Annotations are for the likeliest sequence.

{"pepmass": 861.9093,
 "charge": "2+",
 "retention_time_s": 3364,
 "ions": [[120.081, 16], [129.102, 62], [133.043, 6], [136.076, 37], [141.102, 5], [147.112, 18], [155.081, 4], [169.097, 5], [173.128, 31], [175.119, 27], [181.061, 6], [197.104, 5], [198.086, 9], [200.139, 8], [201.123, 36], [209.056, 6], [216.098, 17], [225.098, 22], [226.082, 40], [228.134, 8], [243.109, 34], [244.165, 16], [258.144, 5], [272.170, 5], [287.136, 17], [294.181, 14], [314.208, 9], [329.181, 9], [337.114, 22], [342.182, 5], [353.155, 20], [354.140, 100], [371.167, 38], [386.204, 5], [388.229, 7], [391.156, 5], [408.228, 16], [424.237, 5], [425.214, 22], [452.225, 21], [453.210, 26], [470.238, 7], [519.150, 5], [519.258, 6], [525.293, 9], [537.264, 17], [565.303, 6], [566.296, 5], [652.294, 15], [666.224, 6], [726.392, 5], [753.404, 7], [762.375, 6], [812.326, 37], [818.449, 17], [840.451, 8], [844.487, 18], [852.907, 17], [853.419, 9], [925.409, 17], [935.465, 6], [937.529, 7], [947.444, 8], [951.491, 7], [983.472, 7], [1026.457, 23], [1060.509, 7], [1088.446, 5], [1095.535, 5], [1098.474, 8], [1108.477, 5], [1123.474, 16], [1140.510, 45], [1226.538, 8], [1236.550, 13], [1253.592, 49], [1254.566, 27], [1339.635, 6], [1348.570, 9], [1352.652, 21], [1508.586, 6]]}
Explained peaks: 147.112 is y_1, 294.181 is y_2, 408.228 is y_3, 537.264 is y_4, 652.294 is y_5, 812.326 is y_6, 925.409 is y_7, 1026.457 is y_8, 1140.510 is y_9, 1253.592 is y_10, 1352.652 is y_11, 243.109 is b_2, 371.167 is b_3, 470.238 is b_4, 129.102 is y_1-H2O, 519.258 is y_4-H2O, 1123.474 is y_9-NH3, 1236.550 is y_10-NH3, 225.098 is b_2-H2O, 226.082 is b_2-NH3, 353.155 is b_3-H2O, 354.140 is b_3-NH3, 452.225 is b_4-H2O, 453.210 is b_4-NH3, 565.303 is b_5-H2O, 566.296 is b_5-NH3, 852.907 is prec-H2O++, 198.086 is NT-H2O internal, 200.139 is QV-CO internal, 216.098 is NT internal, 228.134 is QV internal, 329.181 is INT internal, 519.150 is C(+57.02)DEN internal, 120.081 is imm F, 133.043 is imm C(cam)
Candidates, best first:
  QNQVINTLC(+57.02)DENFK [very strong, 99%]
Calculated monoisotopic mass: 1721.8043 Da | Precursor error: -0.1 ppm | Share of listed intensity explained: 61% | Neutral mass: 1721.804 Da

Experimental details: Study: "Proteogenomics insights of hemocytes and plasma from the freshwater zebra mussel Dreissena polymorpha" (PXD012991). The sample was sourced from Dreissena polymorpha. The sample was digested using trypsin. Measured on Q Exactive.